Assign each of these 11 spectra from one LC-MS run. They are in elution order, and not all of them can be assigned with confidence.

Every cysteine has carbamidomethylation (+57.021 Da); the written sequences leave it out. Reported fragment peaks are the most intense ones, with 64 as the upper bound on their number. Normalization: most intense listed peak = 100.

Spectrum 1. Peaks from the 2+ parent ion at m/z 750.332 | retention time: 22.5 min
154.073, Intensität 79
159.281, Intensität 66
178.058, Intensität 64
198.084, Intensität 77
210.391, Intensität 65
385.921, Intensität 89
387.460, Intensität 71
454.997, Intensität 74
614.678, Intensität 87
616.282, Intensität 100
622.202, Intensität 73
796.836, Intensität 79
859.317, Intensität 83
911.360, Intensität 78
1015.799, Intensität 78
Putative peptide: DGTRWCTDVFDK
Reliability: 0.60
Fragment matches: 616.282 -> b5

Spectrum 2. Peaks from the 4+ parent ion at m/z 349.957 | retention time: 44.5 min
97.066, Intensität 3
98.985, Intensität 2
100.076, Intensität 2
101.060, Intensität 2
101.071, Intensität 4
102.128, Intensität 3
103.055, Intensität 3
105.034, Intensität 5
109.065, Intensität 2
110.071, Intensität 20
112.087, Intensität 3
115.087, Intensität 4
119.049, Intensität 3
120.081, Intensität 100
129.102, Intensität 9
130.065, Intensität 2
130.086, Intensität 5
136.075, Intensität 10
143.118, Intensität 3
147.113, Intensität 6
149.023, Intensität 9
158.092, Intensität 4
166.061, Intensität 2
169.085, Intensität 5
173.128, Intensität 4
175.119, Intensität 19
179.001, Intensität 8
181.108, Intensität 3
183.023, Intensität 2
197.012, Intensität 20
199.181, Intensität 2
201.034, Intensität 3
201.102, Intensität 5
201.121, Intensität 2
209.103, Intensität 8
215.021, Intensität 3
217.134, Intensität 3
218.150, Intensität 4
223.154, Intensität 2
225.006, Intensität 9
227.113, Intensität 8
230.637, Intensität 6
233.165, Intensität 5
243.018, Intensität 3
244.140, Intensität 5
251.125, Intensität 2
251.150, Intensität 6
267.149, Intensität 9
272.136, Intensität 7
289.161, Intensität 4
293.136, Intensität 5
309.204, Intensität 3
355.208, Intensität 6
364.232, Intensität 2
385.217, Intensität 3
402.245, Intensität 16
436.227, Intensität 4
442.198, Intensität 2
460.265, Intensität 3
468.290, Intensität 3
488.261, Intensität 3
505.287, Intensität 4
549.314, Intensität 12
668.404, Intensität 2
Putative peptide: LSRPFQSIIHAK
Reliability: 0.99
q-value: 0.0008
Fragment matches: 101.071 -> immonium Q | 110.071 -> immonium H | 112.087 -> immonium R-NH3 | 120.081 -> immonium F | 129.102 -> y1-H2O | 130.086 -> y1-NH3 | 147.113 -> y1 | 173.128 -> a2 | 201.121 -> b2 | 218.150 -> y2 | 355.208 -> y3 | 364.232 -> internal IIH | 468.290 -> y4 | 488.261 -> internal SRPF | 668.404 -> y6

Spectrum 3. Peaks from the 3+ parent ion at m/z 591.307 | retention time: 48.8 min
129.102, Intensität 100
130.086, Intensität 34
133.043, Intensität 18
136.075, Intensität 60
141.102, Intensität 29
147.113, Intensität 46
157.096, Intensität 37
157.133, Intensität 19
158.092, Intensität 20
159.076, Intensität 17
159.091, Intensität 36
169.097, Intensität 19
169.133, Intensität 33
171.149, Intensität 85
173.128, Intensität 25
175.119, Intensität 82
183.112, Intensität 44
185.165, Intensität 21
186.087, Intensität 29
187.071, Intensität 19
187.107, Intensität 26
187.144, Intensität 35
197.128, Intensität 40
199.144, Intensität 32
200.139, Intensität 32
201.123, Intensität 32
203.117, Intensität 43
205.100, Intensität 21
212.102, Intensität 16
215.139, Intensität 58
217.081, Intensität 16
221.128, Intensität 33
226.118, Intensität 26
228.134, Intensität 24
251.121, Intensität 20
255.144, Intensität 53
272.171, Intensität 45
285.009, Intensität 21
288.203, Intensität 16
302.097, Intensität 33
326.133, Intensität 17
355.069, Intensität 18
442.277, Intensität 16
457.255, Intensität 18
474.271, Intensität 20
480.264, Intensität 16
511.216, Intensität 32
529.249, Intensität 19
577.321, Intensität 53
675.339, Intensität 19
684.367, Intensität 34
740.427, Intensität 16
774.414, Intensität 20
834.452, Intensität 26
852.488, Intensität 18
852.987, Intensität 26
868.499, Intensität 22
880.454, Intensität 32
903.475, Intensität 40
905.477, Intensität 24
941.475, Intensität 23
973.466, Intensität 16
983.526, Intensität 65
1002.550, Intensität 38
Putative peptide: QVDADLQPAGSLPHAPR
Reliability: 0.90
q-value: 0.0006
Fragment matches: 158.092 -> y1-NH3 | 175.119 -> y1 | 200.139 -> a2 | 226.118 -> internal PAG | 228.134 -> b2 | 255.144 -> y2-NH3 | 272.171 -> y2 | 302.097 -> internal DAD | 326.133 -> b3-NH3 | 480.264 -> y4 | 511.216 -> b5-H2O | 577.321 -> y5 | 834.452 -> y8 | 1002.550 -> y10

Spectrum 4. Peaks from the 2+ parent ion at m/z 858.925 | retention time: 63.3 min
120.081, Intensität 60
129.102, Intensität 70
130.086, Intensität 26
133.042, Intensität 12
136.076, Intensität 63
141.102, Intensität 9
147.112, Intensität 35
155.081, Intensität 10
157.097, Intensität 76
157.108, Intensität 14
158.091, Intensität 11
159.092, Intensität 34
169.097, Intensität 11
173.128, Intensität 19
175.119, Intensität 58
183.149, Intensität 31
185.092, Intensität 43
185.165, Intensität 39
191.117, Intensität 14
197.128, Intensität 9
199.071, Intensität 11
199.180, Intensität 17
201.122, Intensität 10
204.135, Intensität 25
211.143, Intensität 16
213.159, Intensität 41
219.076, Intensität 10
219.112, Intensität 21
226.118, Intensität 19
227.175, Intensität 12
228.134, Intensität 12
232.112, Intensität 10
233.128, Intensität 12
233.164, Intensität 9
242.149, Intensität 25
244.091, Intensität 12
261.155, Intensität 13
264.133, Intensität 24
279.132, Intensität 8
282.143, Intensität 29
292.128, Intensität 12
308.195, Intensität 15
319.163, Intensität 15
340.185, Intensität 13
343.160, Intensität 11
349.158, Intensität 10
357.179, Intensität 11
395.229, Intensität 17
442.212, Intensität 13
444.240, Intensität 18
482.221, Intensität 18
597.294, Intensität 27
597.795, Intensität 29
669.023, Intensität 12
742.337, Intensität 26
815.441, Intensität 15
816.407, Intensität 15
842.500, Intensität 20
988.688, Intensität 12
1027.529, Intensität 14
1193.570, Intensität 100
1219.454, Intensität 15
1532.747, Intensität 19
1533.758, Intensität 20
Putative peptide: SPPLEPPKESMWYR
Reliability: 0.90
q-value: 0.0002
Fragment matches: 136.076 -> immonium Y | 157.097 -> a2 | 157.108 -> y1-H2O | 158.091 -> y1-NH3 | 159.092 -> immonium W | 175.119 -> y1 | 185.092 -> b2 | 264.133 -> b3-H2O | 282.143 -> b3 | 308.195 -> internal PPL | 340.185 -> internal PLE | 395.229 -> b4 | 597.294 -> b11 2+ | 597.795 -> b11 2+ 13C | 742.337 -> y5 | 1193.570 -> b11 | 1532.747 -> y12 | 1533.758 -> y12 13C

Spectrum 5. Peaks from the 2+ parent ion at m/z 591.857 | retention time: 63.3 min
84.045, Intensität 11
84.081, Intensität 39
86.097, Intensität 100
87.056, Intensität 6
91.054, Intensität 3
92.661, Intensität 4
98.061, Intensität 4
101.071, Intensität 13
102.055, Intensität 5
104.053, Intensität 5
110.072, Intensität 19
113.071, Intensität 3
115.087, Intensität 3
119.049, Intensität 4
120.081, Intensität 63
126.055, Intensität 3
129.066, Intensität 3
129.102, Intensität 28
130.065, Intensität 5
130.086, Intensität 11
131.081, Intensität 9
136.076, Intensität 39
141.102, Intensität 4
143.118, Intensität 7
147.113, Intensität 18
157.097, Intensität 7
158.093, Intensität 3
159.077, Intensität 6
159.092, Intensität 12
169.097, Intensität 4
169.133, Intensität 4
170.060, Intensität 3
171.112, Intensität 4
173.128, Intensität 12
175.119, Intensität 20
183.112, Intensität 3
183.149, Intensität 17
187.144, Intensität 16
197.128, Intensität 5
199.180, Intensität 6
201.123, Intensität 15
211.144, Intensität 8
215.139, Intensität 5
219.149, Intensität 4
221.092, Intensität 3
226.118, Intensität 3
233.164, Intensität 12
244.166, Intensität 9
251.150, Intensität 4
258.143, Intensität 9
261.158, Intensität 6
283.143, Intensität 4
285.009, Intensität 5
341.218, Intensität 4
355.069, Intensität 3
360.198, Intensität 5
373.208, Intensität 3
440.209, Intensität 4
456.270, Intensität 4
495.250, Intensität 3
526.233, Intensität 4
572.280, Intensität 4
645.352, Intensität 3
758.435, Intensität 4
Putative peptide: TLPILTTQAPK
Reliability: 0.99
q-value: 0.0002
Fragment matches: 84.045 -> immonium Q-NH3 | 84.081 -> immonium K-NH3 | 86.097 -> immonium L/I | 101.071 -> immonium Q | 129.102 -> y1-H2O | 130.086 -> y1-NH3 | 147.113 -> y1 | 187.144 -> a2 | 197.128 -> b2-H2O | 215.139 -> b2 | 244.166 -> y2 | 645.352 -> y6 | 758.435 -> y7

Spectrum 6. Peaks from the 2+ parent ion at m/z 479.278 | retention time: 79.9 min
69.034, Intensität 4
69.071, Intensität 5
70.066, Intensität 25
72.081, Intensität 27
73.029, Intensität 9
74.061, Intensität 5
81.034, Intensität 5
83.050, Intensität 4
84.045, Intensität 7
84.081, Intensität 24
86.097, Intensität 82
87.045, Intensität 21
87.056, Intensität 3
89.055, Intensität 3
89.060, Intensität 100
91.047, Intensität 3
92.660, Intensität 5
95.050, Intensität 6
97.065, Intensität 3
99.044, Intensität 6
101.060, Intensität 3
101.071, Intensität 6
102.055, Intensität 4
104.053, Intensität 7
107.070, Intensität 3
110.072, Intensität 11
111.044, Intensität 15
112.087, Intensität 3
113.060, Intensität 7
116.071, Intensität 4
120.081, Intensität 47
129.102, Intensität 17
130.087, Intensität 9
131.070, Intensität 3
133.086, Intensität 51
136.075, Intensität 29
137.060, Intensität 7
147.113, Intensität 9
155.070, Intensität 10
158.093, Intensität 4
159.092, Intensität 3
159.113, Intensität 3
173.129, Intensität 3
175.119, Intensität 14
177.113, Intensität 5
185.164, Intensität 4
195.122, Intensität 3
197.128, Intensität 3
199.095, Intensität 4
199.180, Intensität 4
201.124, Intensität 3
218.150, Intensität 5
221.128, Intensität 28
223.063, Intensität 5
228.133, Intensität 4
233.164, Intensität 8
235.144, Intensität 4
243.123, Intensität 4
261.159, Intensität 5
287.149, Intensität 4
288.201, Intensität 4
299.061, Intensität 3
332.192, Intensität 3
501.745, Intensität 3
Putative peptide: KAQQAVANK
Reliability: 0.90
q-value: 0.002
Fragment matches: 72.081 -> immonium V | 84.045 -> immonium Q-NH3 | 84.081 -> immonium K-NH3 | 87.056 -> immonium N | 101.071 -> immonium Q | 129.102 -> y1-H2O | 130.087 -> y1-NH3 | 147.113 -> y1 | 261.159 -> y2 | 332.192 -> y3

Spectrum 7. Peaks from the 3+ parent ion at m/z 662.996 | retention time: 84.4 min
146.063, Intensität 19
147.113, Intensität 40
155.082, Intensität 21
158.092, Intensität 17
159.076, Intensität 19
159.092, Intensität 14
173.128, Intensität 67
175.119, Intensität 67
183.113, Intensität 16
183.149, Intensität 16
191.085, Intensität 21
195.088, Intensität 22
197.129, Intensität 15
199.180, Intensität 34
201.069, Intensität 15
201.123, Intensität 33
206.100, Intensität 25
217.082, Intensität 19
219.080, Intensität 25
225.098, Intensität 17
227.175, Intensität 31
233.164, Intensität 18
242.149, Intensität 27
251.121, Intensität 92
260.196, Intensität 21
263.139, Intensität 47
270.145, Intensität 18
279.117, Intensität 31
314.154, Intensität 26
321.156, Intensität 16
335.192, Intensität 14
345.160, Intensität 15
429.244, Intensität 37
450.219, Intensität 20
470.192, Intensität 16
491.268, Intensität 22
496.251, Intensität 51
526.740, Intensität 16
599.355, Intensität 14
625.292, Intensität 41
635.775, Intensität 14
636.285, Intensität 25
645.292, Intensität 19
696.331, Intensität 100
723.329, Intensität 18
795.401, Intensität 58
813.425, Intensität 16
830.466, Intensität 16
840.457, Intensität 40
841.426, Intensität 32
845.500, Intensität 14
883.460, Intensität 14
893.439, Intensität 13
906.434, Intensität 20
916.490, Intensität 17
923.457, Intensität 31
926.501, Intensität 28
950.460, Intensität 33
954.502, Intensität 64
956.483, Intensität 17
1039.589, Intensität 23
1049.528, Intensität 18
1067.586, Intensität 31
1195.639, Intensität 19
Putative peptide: MSIFGHSMGGHGALICALK
Reliability: 0.90
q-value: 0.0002
Fragment matches: 147.113 -> y1 | 191.085 -> a2 | 201.069 -> b2-H2O | 219.080 -> b2 | 260.196 -> y2 | 314.154 -> b3-H2O | 491.268 -> y4 | 635.775 -> b13 2+ | 845.500 -> y8

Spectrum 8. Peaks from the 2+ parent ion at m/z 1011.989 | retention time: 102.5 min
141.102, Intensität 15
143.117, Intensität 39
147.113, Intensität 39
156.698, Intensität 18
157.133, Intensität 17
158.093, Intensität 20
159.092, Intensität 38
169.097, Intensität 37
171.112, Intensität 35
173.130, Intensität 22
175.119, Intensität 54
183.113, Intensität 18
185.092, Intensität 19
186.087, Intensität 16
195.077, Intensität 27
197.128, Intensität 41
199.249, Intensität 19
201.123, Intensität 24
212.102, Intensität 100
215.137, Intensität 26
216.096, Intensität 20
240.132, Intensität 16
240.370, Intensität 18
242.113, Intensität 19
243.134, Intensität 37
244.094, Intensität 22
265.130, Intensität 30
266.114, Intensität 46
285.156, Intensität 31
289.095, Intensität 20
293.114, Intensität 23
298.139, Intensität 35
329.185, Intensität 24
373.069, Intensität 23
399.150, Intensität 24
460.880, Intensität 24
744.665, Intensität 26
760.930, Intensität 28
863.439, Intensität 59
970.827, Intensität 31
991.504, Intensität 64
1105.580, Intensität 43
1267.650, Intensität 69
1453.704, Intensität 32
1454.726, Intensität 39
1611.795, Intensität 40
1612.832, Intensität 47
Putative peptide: NPAEGTWYIQSLCQSLR
Reliability: 0.90
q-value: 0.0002
Fragment matches: 158.093 -> y1-NH3 | 159.092 -> immonium W | 175.119 -> y1 | 195.077 -> b2-NH3 | 212.102 -> b2 | 265.130 -> b3-H2O | 266.114 -> b3-NH3 | 298.139 -> internal PAE | 863.439 -> y7 | 991.504 -> y8 | 1267.650 -> y10 | 1453.704 -> y11 | 1611.795 -> y13

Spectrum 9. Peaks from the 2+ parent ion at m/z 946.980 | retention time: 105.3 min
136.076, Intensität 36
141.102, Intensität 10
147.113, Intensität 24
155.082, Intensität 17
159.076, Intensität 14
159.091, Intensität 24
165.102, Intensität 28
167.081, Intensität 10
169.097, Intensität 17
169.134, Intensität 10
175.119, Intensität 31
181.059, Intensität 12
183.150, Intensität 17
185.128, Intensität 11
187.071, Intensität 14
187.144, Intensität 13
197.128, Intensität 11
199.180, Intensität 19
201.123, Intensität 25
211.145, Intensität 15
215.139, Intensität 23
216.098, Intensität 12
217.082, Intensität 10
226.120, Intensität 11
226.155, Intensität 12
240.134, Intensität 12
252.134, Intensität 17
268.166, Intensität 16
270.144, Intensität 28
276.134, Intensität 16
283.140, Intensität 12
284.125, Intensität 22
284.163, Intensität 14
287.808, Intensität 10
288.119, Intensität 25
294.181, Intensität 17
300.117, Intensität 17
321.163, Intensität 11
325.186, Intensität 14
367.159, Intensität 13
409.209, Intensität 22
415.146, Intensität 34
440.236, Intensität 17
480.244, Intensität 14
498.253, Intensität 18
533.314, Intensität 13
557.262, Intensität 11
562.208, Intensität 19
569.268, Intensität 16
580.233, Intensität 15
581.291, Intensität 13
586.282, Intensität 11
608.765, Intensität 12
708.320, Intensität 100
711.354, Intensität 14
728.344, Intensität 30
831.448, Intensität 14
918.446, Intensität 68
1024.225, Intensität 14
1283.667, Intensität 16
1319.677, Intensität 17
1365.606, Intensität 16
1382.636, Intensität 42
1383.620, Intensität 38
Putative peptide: TGESTVLSSIPLPSDDFK
Reliability: 0.90
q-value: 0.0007
Fragment matches: 147.113 -> y1 | 159.076 -> b2 | 288.119 -> b3 | 294.181 -> y2 | 300.117 -> internal PSD | 409.209 -> y3 | 415.146 -> internal PSDD | 708.320 -> y6

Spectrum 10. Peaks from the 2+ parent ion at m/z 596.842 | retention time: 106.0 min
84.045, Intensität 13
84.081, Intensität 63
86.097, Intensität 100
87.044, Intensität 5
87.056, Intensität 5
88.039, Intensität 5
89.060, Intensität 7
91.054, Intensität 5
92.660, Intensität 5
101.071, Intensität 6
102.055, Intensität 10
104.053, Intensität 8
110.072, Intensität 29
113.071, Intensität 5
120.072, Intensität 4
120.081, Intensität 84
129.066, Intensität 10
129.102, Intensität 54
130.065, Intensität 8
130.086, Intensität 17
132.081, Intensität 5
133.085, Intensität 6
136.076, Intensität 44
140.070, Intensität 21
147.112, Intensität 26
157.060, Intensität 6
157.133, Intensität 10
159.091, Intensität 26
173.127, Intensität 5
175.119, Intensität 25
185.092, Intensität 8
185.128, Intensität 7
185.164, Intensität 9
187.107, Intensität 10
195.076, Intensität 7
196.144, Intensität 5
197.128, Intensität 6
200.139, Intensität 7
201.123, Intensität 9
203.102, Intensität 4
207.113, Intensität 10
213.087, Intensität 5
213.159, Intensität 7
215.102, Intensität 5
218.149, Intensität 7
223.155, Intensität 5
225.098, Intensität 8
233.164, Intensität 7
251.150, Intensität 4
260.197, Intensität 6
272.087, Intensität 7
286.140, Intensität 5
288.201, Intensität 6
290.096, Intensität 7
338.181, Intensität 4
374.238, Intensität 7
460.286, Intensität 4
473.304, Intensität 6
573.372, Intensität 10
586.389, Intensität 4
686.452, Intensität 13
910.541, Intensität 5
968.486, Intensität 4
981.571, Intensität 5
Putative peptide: KADGLLGMFLK
Reliability: 0.90
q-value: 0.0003
Fragment matches: 84.081 -> immonium K-NH3 | 86.097 -> immonium L/I | 88.039 -> immonium D | 104.053 -> immonium M | 120.081 -> immonium F | 129.102 -> y1-H2O | 130.086 -> y1-NH3 | 147.112 -> y1 | 200.139 -> b2 | 260.197 -> y2 | 286.140 -> internal DGL
Looks chimeric with: ETSSDVALASHILTALR, charge 3, m/z 595.32; its peaks: 175.119 -> y1 | 288.201 -> y2 | 460.286 -> y4 | 573.372 -> y5 | 686.452 -> y6 | 910.541 -> y8

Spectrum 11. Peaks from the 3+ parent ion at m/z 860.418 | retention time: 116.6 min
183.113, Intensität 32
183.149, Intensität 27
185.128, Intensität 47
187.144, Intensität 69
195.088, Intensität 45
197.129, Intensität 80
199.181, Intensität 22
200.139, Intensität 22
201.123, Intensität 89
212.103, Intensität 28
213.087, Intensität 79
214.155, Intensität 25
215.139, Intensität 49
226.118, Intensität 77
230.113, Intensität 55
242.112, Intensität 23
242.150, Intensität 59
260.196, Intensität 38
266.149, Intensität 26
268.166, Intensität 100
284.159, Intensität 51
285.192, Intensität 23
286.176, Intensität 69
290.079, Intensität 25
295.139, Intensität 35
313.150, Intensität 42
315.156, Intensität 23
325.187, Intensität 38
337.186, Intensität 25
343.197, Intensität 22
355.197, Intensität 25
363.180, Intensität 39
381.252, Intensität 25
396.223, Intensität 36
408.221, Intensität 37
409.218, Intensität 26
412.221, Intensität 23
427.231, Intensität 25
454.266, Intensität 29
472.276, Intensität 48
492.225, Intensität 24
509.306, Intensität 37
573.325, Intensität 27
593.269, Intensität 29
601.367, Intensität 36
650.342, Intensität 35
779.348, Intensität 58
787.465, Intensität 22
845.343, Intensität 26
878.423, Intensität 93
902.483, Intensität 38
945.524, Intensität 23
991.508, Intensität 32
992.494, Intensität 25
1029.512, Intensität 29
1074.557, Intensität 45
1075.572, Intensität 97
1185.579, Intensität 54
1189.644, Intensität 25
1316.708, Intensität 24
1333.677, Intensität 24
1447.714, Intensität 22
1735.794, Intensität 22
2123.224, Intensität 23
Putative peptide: LSTQISTLECNFGHIVWTEGMR
Reliability: 0.90
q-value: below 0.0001
Fragment matches: 183.113 -> b2-H2O | 201.123 -> b2 | 284.159 -> b3-H2O | 325.187 -> internal TQI-H2O | 343.197 -> internal TQI | 363.180 -> y3 | 412.221 -> b4-H2O | 492.225 -> y4 | 593.269 -> y5 | 779.348 -> y6 | 878.423 -> y7 | 991.508 -> y8 | 1185.579 -> y10

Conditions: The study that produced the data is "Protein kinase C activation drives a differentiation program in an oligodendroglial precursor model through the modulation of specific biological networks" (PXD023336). The origin of the sample is Homo sapiens. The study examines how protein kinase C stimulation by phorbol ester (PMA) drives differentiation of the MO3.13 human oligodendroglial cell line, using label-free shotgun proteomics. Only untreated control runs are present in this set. Experimental condition: strain: MO3.13 oligodendroglial cell line; material: cells; treatment: untreated control; medium: DMEM high glucose with 10% FBS. enzyme=trypsin. The instrument was Q Exactive, and the fragmentation method was HCD.